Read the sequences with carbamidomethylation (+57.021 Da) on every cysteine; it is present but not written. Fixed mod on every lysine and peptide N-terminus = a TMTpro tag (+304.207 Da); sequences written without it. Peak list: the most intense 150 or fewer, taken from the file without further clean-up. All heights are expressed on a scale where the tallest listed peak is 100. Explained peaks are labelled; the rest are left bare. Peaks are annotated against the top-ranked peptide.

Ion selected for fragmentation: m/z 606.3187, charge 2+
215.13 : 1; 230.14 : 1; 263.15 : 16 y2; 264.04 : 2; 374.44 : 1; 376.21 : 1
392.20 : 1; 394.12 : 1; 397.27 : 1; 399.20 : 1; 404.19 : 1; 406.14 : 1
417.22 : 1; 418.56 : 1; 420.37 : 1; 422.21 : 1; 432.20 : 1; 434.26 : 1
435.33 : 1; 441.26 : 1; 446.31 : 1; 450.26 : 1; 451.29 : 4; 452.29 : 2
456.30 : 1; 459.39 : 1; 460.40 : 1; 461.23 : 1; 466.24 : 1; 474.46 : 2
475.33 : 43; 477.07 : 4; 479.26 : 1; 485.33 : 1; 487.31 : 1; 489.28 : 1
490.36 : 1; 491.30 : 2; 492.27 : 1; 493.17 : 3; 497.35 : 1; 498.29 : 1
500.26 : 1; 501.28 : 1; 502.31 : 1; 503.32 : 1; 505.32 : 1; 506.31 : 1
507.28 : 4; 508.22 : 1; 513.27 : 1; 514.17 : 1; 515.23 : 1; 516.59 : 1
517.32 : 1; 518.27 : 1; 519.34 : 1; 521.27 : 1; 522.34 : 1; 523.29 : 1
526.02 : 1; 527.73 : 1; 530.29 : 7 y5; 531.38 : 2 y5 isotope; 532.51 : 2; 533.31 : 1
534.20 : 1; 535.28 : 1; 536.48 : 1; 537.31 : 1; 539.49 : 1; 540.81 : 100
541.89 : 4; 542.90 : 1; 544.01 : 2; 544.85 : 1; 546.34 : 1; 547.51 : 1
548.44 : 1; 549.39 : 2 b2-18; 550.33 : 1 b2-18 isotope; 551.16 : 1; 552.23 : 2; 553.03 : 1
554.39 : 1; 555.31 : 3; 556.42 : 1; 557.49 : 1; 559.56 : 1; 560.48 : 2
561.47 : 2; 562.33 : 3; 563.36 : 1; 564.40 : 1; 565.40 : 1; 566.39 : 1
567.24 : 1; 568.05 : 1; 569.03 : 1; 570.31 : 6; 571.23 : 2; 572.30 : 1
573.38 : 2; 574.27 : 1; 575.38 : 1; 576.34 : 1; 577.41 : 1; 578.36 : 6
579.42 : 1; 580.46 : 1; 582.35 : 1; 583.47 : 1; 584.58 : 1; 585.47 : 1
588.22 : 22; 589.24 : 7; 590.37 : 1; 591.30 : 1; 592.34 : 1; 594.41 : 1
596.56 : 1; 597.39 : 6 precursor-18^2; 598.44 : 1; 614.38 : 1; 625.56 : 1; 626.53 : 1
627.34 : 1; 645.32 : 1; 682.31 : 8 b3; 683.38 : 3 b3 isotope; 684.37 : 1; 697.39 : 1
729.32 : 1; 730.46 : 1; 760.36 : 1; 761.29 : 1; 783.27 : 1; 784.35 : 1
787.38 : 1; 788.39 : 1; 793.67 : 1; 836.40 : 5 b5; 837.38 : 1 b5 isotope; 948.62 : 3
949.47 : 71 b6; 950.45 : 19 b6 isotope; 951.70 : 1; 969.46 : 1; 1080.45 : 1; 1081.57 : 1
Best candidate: FDDPGLML
Assignment confidence: 0.98
Molecular formula: C49[13C]7H87N9[15N]2O16S | Error: -0.0 ppm | Matched intensity: 30% | Bond coverage: 3 of 7 | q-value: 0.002 | Neutral mass: 1210.623 Da

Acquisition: Sample origin: Homo sapiens. The sample: material: retina (macular punch inferior to fovea); mixed in multiplex: post-mortem interval 12 h and 18 h, 7 donors; fraction: high pH fraction 21% acetonitrile. Digestion protease: trypsin. The peptide ions were fragmented by CID; the mass spectrometer was Orbitrap Eclipse. MS2 resolution: low (0.5 m/z tolerance).